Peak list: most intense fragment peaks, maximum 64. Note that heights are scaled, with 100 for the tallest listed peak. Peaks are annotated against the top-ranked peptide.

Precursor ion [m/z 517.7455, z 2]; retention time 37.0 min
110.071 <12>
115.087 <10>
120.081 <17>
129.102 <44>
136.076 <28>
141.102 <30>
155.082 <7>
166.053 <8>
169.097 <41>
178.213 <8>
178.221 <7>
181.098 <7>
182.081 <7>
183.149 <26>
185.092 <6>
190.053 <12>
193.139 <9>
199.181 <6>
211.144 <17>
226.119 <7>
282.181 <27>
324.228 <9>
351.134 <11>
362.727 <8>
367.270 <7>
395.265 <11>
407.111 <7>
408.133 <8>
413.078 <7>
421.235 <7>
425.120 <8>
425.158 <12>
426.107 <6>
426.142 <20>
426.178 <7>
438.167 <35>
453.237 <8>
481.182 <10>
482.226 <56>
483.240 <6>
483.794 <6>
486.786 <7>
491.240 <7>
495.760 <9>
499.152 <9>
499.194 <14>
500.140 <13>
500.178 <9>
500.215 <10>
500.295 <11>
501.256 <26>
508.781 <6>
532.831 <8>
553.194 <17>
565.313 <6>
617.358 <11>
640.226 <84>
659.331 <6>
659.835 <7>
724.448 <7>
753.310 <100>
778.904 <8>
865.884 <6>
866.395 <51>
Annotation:
ion	m/z
y_1 +M(ox)	166.053
y_4 +FHC	553.194
y_5 +S	640.226
y_6 +I	753.310
y_7 +L	866.395
y_8++ +P	482.226
b_2 +AP	169.097
b_3 +L	282.181
b_4 +I	395.265
a_2	141.102
a_4	367.270
int(PL-CO)	183.149
int(PL)	211.144
int(PLI)	324.228
Imm-H	110.071
Imm-F	120.081
Rank 1: APLISFHCM(ox), 99%
Mods: oxidation on M9
Error: +3.8 ppm
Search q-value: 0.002
From protein: Putative transcriptional regulator encoded by LINC00473 (LINC00473, A8K010)
Observed mass: 1033.476 Da
Order not fixed by the main ion series: F6-C8

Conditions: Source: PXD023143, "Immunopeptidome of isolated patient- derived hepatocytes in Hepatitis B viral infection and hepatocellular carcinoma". Organism of origin: Homo sapiens. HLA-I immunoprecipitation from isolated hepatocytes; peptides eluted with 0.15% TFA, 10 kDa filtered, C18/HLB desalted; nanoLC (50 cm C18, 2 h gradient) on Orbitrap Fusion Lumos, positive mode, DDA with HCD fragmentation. The sample: extract: HLA-I bound peptides (immunoprecipitation). No protease was used to prepare these peptides. Setup: Orbitrap Fusion Lumos, HCD.